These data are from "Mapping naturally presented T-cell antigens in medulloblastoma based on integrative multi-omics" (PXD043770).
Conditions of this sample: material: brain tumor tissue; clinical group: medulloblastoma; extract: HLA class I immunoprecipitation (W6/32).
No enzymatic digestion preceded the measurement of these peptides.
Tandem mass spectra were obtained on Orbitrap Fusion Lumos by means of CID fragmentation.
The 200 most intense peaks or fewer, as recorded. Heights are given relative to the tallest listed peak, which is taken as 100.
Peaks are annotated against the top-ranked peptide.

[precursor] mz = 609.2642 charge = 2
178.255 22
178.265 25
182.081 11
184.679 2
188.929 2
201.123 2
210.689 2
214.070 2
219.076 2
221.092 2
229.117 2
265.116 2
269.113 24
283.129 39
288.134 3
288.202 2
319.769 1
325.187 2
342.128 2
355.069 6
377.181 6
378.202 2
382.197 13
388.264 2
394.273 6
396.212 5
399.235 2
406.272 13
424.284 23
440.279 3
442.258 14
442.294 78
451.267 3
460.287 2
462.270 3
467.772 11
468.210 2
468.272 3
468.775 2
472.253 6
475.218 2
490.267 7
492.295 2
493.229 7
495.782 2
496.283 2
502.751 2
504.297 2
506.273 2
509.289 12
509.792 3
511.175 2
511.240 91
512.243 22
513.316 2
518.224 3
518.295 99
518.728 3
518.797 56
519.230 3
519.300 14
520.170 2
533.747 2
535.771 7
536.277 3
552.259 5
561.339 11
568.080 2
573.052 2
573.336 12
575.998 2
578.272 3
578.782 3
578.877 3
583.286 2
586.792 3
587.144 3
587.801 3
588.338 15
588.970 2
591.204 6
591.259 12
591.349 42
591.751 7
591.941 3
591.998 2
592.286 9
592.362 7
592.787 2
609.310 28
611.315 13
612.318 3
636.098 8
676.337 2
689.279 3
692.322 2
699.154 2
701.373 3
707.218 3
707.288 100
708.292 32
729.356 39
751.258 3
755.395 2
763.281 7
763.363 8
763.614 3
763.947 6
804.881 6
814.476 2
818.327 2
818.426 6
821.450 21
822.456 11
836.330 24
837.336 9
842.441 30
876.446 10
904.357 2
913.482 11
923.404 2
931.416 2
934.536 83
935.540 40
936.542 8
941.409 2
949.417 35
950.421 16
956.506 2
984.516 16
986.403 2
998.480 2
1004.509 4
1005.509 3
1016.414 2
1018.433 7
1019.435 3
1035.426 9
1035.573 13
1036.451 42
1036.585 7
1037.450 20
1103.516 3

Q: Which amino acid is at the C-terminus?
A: Tyrosine [Y].

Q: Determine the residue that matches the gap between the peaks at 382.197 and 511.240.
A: Here the gap is 129.043, a match for glutamate (E) with its residue mass of 129.043.

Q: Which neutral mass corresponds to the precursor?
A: The expression (m/z − 1.00728) × 2 evaluates to 1216.514 Da.

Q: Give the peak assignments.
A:
182.081,y1
269.113,y2
382.197,y3
493.229,y4-18
511.240,y4
512.243,y4 M+1
689.279,b6-18
707.288,b6
708.292,b6 M+1
818.327,b7-18
836.330,b7
837.336,b7 M+1
923.404,y8-18
941.409,y8
949.417,b8
950.421,b8 M+1
1018.433,b9-18
1019.435,b9-18 M+1
1036.451,b9
1037.450,b9 M+1

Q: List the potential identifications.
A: FESDEVELSY
How sure: high
Looks chimeric with: FSAAIDYYLR, charge 2, m/z 609.81; its peaks: y2 288.202, b4 377.181, y3 451.267, b5 490.267, y5 729.356, y6 842.441, y7 913.482, b8 931.416, y8 984.516